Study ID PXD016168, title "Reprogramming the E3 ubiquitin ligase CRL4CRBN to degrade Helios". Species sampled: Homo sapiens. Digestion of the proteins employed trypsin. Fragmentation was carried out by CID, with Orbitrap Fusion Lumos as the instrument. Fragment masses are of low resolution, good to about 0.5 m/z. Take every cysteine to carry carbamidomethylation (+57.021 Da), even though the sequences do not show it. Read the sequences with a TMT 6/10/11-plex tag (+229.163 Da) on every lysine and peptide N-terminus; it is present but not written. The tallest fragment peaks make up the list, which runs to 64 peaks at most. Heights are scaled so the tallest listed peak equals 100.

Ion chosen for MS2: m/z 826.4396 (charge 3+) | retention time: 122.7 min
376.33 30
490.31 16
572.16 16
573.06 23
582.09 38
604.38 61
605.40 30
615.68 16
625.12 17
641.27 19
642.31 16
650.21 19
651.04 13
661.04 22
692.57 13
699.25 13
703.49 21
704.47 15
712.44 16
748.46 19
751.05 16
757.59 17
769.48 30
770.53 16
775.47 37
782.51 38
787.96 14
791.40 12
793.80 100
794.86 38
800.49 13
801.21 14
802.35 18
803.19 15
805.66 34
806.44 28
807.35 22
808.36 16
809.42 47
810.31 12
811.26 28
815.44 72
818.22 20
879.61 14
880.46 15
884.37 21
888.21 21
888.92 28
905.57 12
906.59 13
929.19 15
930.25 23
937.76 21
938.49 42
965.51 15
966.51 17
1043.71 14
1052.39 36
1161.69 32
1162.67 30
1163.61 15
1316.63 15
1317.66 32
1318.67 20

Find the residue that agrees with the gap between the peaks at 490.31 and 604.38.
Delta = 114.07; match: asparagine (N) (residue mass 114.04).

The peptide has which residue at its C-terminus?
K (lysine).

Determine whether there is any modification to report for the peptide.
No, none to report.

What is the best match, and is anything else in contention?
LGLQEGSNNSSPVDFVNNK (very high, 99%)

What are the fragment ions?
376.33: y1 +K
490.31: y2 +N
604.38: y3 +N
703.49: y4 +V
965.51: y6 +DF
1161.69: y8 +PV
625.12: y9++ +S
782.51: y12++ +NNS
641.27: b4
572.16: b9++
1316.63: b11 +SS
888.21: b15++
937.76: b16++ +V
809.42: b6-H2O
805.66: b14-H2O++
605.40: y3 13C
810.31: b6-H2O 13C

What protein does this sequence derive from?
Sperm-associated antigen 5 (SPAG5, Q96R06), residues 56 to 74.

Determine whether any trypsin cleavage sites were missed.
Count: 0.